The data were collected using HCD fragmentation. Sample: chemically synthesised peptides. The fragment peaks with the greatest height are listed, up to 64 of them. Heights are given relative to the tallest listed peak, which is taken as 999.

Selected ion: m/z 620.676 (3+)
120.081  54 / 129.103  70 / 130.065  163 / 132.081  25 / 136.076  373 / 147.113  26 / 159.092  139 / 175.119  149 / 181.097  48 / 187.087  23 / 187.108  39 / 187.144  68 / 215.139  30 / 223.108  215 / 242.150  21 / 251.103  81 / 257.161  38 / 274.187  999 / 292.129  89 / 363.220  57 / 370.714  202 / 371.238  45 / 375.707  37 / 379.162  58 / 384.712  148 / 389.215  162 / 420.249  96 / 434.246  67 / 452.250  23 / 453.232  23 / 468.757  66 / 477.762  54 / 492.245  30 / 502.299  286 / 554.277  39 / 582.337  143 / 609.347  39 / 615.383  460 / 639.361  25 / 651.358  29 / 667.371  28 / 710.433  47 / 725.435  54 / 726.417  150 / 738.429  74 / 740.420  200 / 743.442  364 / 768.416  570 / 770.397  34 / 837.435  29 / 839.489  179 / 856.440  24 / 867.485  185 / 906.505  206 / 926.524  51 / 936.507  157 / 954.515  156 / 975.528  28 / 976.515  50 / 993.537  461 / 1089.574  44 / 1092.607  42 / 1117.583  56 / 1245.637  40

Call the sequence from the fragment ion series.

Since the precursor at m/z 620.676 has charge 3+, its neutral mass is 1859.006 Da.

y series, read from the C-terminus, starting from water plus a proton (19.018):
y1 175.119: +156.101 = R
y2 274.187: +99.068 = V
y3 389.215: +115.028 = D
y4 502.299: +113.084 = L/I
y5 615.383: +113.084 = L/I
y6 743.442: +128.059 = Q
y7 906.505: +163.063 = Y
y8 993.537: +87.032 = S
y9 1092.607: +99.070 = V
Whole peptide (MH+) minus the last y ion: 767.41 = a gap that this step does not resolve

Reading the b ions from the N-terminus, with a proton (1.007) as the start:
b2 215.139: +214.132 = possibly L/I + T
b3 371.238: +156.099 = R
b? 582.337: +211.099 = possibly N + P
b? 768.416: +186.079 = W
b? 867.485: +99.069 = V
b? 954.515: +87.030 = S
b? 1117.583: +163.068 = Y
b? 1245.637: +128.054 = Q

So far the sequence reads <214.132>R<211.099>WVSYQLLDVR, with masses in place of the unread parts. Leu and Ile weigh the same, so both are written L.

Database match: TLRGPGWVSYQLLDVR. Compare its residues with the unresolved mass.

Gap 214.132 -> TL (214.132)
Gap 211.099 -> GPG (211.096)
The peptide's calculated mass is 1859.005 Da.

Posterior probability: 99%
Fragment matches:
  136.076 Y immonium
  159.092 W immonium
  175.119 y1
  187.108 int(VS)
  187.144 a2
  215.139 b2
  223.108 int(SY-CO)
  242.150 int(QL)
  251.103 int(SY)
  257.161 y2-NH3
  274.187 y2
  292.129 int(YQ)
  363.220 y6-H2O(2+)
  371.238 b3
  375.707 b7-H2O(2+)
  379.162 int(SYQ)
  384.712 b7(2+)
  389.215 y3
  434.246 b8(2+)
  468.757 b9-H2O(2+)
  477.762 b9(2+)
  492.245 int(SYQL)
  502.299 y4
  582.337 b6
  615.383 y5
  725.435 y6-H2O
  726.417 y6-NH3
  740.420 a7
  743.442 y6
  768.416 b7
  839.489 a8
  867.485 b8
  906.505 y7
  926.524 a9
  936.507 b9-H2O
  954.515 b9
  975.528 y8-H2O
  976.515 y8-NH3
  993.537 y8
  1092.607 y9
  1117.583 b10
  1245.637 b11